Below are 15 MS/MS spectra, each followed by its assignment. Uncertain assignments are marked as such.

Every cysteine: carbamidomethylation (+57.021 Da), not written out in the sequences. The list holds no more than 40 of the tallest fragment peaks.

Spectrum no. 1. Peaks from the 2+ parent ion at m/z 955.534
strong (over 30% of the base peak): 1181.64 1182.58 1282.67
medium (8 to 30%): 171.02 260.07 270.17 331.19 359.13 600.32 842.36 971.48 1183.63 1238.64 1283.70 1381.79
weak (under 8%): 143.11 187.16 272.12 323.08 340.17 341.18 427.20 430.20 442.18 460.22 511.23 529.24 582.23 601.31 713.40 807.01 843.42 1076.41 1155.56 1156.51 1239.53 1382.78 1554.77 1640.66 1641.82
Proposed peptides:
* GIVSGDVTPIEEIGLVGVR [0.99]
Calculated monoisotopic mass: 1909.0520 Da; Share of listed intensity explained: 69%; Cleavages seen: 11 of 18; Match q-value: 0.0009; Source protein: Phycobilisome protein (Tery_3650, Q10YG0); Residues: 95-113; Stretches of unproven order: G1-I2, S4-D6, P9-I10, G14-L15, G17-R19
Fragment annotation: 331.19 (y3), 430.20 (y4), 600.32 (y6), 713.40 (y7), 842.36 (y8), 971.48 (y9), 1181.64 (y11), 1282.67 (y12), 1381.79 (y13), 171.02 (b2), 270.17 (b3), 529.24 (b6), 340.17 (b4-NH3), 511.23 (b6-H2O), 143.11 (a2), 843.42 (y8 M+1), 1182.58 (y11 M+1), 1283.70 (y12 M+1), 1382.78 (y13 M+1)

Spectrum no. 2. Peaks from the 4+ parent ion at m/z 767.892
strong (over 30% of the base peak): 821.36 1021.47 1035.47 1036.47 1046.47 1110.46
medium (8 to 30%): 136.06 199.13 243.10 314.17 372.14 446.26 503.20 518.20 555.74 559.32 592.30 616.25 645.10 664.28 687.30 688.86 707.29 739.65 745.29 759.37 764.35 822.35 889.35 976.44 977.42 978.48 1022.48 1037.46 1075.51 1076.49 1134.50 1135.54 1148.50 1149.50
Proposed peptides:
* YLNKPFEEIITAN[+0.9840]GSLEIPDNLSHPQK [0.60]
* YLN[+0.9840]KPFEEIITANGSLEIPDNLSHPQK [0.25]
Source protein: Glycosyltransferase-like (Tery_0631, Q118K1); Residues: 119-145
Fragment annotation for the leading candidate: 372.14 (y3), 1035.47 (y9), 518.20 (y9++), 1148.50 (y10), 739.65 (y13++), 616.25 (b5), 1021.47 (b8), 1134.50 (b9), 745.29 (b6-H2O), 136.06 (Imm-Y), 1022.48 (b8 M+1), 1036.47 (y9 M+1), 1149.50 (y10 M+1)

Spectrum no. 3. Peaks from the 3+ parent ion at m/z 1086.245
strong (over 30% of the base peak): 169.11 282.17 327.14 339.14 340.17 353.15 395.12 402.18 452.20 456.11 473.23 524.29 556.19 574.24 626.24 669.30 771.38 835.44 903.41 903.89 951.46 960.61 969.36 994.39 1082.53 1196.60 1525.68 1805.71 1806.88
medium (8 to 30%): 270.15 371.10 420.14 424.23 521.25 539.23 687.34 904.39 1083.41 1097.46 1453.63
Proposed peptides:
* N[+0.9840]GATQTLTVIGLPAIPALAEELINNDSHQVR [0.90]
Calculated monoisotopic mass: 3255.7099 Da; Share of listed intensity explained: 44%; Cleavages seen: 11 of 30; Source protein: PBS lyase HEAT-like repeat (Tery_0980, Q117G3); Residues: 50-80; Stretches of unproven order: N1-Q5, T8-I15, P16-A19, E20-L22, Q29-R31
Fragment annotation: 402.18 (y3), 539.23 (y4), 270.15 (y4++), 626.24 (y5), 371.10 (y6++), 969.36 (y8), 1082.53 (y9), 1453.63 (y12), 1805.71 (y16), 903.89 (y16++), 473.23 (b5), 574.24 (b6), 687.34 (b7), 521.25 (y4-H2O), 456.11 (b5-NH3), 556.19 (b6-H2O), 1806.88 (y16 M+1)

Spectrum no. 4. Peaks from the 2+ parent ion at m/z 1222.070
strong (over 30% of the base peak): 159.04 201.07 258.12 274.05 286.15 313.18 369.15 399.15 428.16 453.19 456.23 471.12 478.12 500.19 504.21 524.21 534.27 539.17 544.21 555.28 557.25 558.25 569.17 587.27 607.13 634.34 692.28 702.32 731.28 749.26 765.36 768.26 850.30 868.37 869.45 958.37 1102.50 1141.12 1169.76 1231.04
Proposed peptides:
* GIGIDTLTDEQLEYMNSWTVGT [0.60]
Fragment annotation: 456.23 (b5), 557.25 (b6), 868.37 (b9-H2O), 159.04 (Imm-W)

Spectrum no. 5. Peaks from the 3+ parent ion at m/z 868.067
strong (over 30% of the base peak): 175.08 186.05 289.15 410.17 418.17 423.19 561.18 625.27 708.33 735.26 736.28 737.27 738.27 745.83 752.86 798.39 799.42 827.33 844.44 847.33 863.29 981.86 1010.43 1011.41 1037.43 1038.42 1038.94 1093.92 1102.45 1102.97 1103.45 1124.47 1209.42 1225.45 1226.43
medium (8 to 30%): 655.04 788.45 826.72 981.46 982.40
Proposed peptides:
* NANVEILDEDGSTVLFQSTEENR with a sodium ion in place of a proton (+21.982 Da); the site is not settled [0.40]
Fragment annotation: 175.08 (y1), 289.15 (y2), 418.17 (y3), 735.26 (y6), 863.29 (y7), 1010.43 (y8), 981.86 (y17++), 1038.42 (y18++), 1102.97 (y19++), 1209.42 (y21++), 186.05 (b2)

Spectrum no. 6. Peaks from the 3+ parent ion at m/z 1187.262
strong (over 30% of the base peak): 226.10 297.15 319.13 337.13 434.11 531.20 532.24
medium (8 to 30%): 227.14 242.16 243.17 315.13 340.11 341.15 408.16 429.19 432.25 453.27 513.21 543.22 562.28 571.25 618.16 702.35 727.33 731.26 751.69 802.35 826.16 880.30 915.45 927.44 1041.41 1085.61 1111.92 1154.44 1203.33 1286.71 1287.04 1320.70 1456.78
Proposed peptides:
* IQPQAYTTSPQNIYINDGVHYQILALSPN[+0.9840]GDK [0.90]
Calculated monoisotopic mass: 3558.7631 Da; Share of listed intensity explained: 39%; Cleavages seen: 8 of 31; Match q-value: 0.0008; Source protein: 60 kDa inner membrane insertion protein (Tery_4710, Q10VQ1); Residues: 140-171; Stretches of unproven order: I1-Q2, P3-V19, H20-I23, L24-A25, G30-K32
Fragment annotation: 319.13 (y3), 434.11 (y4), 531.20 (y5), 618.16 (y6), 731.26 (y7), 915.45 (y9), 1456.78 (y13), 242.16 (b2), 513.21 (y5-H2O), 1111.92 (b20-H2O++), 802.35 (y8 or b7), 532.24 (y5 M+1)

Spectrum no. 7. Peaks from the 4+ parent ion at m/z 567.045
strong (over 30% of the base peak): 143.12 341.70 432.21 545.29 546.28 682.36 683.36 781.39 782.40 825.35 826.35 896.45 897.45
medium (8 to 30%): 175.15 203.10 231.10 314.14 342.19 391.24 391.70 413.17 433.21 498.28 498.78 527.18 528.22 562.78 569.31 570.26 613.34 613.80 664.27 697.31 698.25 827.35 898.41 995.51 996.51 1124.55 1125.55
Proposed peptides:
* AVN[+0.9840]HFQQLTTEVDVHLSVAR [0.55]
* AVNHFQ[+0.9840]QLTTEVDVHLSVAR [0.15]
* AVNHFQQ[+0.9840]LTTEVDVHLSVAR [0.15]
Source protein: Ribosome hibernation promoting factor (hpf, Q10ZL6); Residues: 27-46
Fragment annotation for the leading candidate: 175.15 (y1), 432.21 (y4), 545.29 (y5), 682.36 (y6), 341.70 (y6++), 781.39 (y7), 391.24 (y7++), 896.45 (y8), 995.51 (y9), 498.28 (y9++), 1124.55 (y10), 613.34 (y11++), 826.35 (b7), 528.22 (y5-NH3), 143.12 (a2), 664.27 (y12++ or y6-H2O), 433.21 (y4 M+1), 546.28 (y5 M+1), 782.40 (y7 M+1), 827.35 (b7 M+1), 897.45 (y8 M+1), 1125.55 (y10 M+1)

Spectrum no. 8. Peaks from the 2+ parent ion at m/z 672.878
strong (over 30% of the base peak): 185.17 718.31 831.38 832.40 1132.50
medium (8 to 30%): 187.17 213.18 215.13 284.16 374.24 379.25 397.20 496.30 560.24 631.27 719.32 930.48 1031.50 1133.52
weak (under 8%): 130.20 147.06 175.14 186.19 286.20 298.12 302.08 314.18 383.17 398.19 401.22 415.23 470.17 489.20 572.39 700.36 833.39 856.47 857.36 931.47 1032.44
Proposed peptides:
* VITTVISAADAAGR [0.99]
Calculated monoisotopic mass: 1343.7409 Da; Share of listed intensity explained: 83%; Cleavages seen: 10 of 13; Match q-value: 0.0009; Source protein: Phycobilisome protein (Tery_0996, Q117F0); Residues: 4-17; Stretches of unproven order: V1-I2, A11-G13
Fragment annotation: 175.14 (y1), 374.24 (y4), 489.20 (y5), 560.24 (y6), 631.27 (y7), 718.31 (y8), 831.38 (y9), 930.48 (y10), 1031.50 (y11), 1132.50 (y12), 213.18 (b2), 314.18 (b3), 415.23 (b4), 856.47 (b9), 215.13 (y2-NH3), 700.36 (y8-H2O), 397.20 (b4-H2O), 496.30 (b5-H2O), 185.17 (a2), 719.32 (y8 M+1), 832.40 (y9 M+1), 857.36 (b9 M+1), 931.47 (y10 M+1), 1032.44 (y11 M+1), 1133.52 (y12 M+1)

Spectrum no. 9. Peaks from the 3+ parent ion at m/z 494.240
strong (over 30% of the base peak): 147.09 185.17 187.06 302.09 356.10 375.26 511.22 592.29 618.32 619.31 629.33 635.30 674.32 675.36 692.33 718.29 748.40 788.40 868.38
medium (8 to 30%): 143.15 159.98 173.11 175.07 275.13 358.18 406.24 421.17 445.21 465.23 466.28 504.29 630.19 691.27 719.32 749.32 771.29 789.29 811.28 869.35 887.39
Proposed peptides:
* VLGEDVGHYGGSYK [0.90]
Calculated monoisotopic mass: 1479.6994 Da; Share of listed intensity explained: 25%; Cleavages seen: 6 of 13; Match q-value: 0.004; Source protein: Transketolase, central region (Tery_5078, Q10UU3); Residues: 26-39; Stretches of unproven order: L2-V6, G10-Y13
Fragment annotation: 147.09 (y1), 511.22 (y5), 674.32 (y6), 811.28 (y7), 406.24 (y7++), 868.38 (y8), 691.27 (y13++), 185.17 (a2), 869.35 (y8 M+1)

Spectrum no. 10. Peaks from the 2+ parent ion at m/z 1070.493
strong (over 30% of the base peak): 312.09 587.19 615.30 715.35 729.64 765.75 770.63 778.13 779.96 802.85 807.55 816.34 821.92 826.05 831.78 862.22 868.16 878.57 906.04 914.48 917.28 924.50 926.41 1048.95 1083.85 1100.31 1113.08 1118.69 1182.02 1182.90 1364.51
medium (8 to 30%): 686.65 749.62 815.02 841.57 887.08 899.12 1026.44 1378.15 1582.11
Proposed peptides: unidentified

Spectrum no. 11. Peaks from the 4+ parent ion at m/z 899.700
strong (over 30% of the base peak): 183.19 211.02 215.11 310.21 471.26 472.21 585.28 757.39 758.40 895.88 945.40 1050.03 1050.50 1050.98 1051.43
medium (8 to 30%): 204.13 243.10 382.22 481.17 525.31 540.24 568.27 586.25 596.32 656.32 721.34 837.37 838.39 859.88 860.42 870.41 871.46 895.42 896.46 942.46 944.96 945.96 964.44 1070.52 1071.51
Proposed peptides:
* ELLSDYDFDGDNIPIVAGSALQAVEALTANPGIGK plus a sodium ion in place of a proton (+21.982 Da), site not determined [0.40]
Fragment annotation: 204.13 (y2), 471.26 (y5), 585.28 (y6), 656.32 (y7), 757.39 (y8), 870.41 (y9), 596.32 (y12++), 860.42 (y18++), 945.40 (y20++), 1050.50 (y22++), 243.10 (b2), 721.34 (b6), 568.27 (y6-NH3), 540.24 (b5-H2O), 215.11 (a2)

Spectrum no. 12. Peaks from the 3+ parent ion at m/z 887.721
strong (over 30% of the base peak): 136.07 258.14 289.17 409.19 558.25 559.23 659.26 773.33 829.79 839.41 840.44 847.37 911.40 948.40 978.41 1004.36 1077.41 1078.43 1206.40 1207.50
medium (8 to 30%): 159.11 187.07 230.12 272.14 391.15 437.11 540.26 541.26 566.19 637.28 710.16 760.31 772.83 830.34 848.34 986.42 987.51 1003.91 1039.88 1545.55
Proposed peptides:
* TN[+0.9840]GYFAWYLGGSHEETSTTPGDGGR [0.70]
Fragment annotation: 289.17 (y3), 558.25 (y6), 659.26 (y7), 760.31 (y8), 847.37 (y9), 948.40 (y10), 1077.41 (y11), 1206.40 (y12), 773.33 (y16++), 829.79 (y17++), 911.40 (y18++), 1003.91 (y19++), 1039.88 (y20++), 437.11 (b4), 1004.36 (b8), 272.14 (y3-NH3), 540.26 (y6-H2O), 541.26 (y6-NH3), 830.34 (y9-NH3), 566.19 (b5-H2O), 637.28 (b6-H2O), 986.42 (b8-H2O), 136.07 (Imm-Y), 159.11 (Imm-W), 559.23 (y6 M+1), 848.34 (y9 M+1)

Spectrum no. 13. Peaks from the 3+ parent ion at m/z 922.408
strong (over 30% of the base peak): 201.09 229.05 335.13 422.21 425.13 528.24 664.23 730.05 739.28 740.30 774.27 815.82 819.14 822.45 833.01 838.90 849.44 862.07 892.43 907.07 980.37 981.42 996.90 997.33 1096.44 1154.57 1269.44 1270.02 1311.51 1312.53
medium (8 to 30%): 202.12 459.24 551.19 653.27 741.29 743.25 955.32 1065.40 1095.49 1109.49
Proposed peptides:
* VESDTELSADNASIDTDIQSTESTSK + a sodium ion in place of a proton (+21.982 Da) (site open) [0.40]
Fragment annotation: 335.13 (y3), 422.21 (y4), 551.19 (y5), 739.28 (y7), 980.37 (y9), 1095.49 (y10), 996.90 (y19++), 1269.44 (y24++), 229.05 (b2), 774.27 (b7), 201.09 (a2)

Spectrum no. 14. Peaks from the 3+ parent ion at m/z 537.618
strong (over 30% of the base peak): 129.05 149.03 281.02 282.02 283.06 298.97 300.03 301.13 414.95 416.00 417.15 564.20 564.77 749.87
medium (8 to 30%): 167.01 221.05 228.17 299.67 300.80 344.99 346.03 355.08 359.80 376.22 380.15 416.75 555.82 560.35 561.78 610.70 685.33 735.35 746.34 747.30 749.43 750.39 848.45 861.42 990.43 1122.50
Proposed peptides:
* IKLEHEN[+0.9840]GEAIASAK [0.95]
Calculated monoisotopic mass: 1609.8312 Da; Share of listed intensity explained: 30%; Cleavages seen: 10 of 14; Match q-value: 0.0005; Source protein: Glycosyl transferase, group 1 (Tery_2168, Q113C3); Residues: 1741-1755; Stretches of unproven order: L3-E4, A12-K15
Fragment annotation: 376.22 (y4), 560.35 (y6), 344.99 (y7++), 746.34 (y8), 861.42 (y9), 990.43 (y10), 564.77 (y11++), 685.33 (y13++), 749.87 (y14++), 1122.50 (b10), 561.78 (b10++), 129.05 (y1-H2O), 848.45 (b7-NH3)

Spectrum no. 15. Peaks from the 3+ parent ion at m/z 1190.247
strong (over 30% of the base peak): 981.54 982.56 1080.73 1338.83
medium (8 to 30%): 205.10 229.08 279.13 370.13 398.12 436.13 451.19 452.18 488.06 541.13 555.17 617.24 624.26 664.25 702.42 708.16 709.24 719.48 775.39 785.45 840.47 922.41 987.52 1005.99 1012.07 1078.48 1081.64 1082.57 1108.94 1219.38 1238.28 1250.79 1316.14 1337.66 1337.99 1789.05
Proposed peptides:
* AGENNEEM[+15.9949]QEYWPHPGMVDSGIVPVALLSILR via the M+1 peak [0.80]
* AGENNEEMQEYWPHPGM[+15.9949]VDSGIVPVALLSILR via the M+1 peak [0.10]
Source protein: Beta-ketoacyl synthase (Tery_3821, Q10Y09); Residues: 1119-1150
Fragment annotation for the leading candidate: 488.06 (y4), 785.45 (y7), 981.54 (y9), 1080.73 (y10), 541.13 (y10++), 1250.79 (y12), 1337.99 (y13), 987.52 (y19++), 1338.83 (y24++), 982.56 (y9 M+1), 1081.64 (y10 M+1)

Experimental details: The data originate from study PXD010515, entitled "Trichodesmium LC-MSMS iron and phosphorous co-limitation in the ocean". Sample organism: Trichodesmium erythraeum IMS101. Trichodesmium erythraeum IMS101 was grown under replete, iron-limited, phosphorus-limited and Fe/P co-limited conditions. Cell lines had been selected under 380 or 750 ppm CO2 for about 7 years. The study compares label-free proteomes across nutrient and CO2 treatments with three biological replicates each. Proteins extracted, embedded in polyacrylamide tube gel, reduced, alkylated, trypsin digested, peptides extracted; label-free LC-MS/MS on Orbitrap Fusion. Conditions of this sample: strain: IMS101. The sample was digested using trypsin. Data were collected on Orbitrap Fusion. The fragment scans are low resolution (about ±0.5 m/z).